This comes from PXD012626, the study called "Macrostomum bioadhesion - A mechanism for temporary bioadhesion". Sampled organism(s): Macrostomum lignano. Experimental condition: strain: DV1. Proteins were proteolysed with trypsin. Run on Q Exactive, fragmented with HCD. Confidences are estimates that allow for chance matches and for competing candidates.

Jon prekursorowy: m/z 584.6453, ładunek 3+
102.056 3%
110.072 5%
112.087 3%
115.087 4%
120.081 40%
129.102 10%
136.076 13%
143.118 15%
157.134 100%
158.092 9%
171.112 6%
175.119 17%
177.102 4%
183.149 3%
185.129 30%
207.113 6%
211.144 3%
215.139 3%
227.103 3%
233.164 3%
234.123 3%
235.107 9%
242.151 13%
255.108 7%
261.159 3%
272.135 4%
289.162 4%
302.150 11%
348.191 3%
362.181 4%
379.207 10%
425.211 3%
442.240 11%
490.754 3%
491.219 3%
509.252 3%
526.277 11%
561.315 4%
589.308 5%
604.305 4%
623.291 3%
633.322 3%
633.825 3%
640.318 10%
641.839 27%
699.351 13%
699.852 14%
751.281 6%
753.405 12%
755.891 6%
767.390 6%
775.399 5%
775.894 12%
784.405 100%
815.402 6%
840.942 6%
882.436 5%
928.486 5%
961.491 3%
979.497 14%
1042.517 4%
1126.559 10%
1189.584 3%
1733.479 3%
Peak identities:
| m/z | ion |
|---|---|
| 102.056 | imm. E |
| 112.087 | imm. R-NH3 |
| 120.081 | imm. F |
| 143.118 | int(LG-CO) |
| 157.134 | a2 |
| 158.092 | y1-NH3 |
| 171.112 | int(LG) |
| 175.119 | y1 |
| 185.129 | b2 |
| 227.103 | int(PE) |
| 242.151 | b3 |
| 272.135 | int(DR) |
| 362.181 | y3-NH3 |
| 379.207 | y3 |
| 442.240 | int(GIDR) |
| 509.252 | y4-NH3 |
| 526.277 | y4 |
| 623.291 | y5-NH3 |
| 633.322 | y10-NH3^2 |
| 633.825 | y10-NH3^2 isotope |
| 640.318 | y5 |
| 641.839 | y10^2 |
| 699.351 | y11^2 |
| 699.852 | y11^2 isotope |
| 753.405 | y6 |
| 755.891 | y12^2 |
| 775.399 | y13-H2O^2 |
| 775.894 | y13-NH3^2 |
| 784.405 | y13^2 |
| 840.942 | y14^2 |
| 882.436 | y7 |
| 961.491 | y8-H2O |
| 979.497 | y8 |
| 1126.559 | y9 |
Candidates, best first:
1. ALGIDRFPELNFGFR	near certain, 99%
Mods: none
Mass error: -0.8 ppm
Intensity explained: 78%
Bonds covered: 13 of 14
Measured neutral mass: 1750.914 Da
Order taken from the database: G13-F14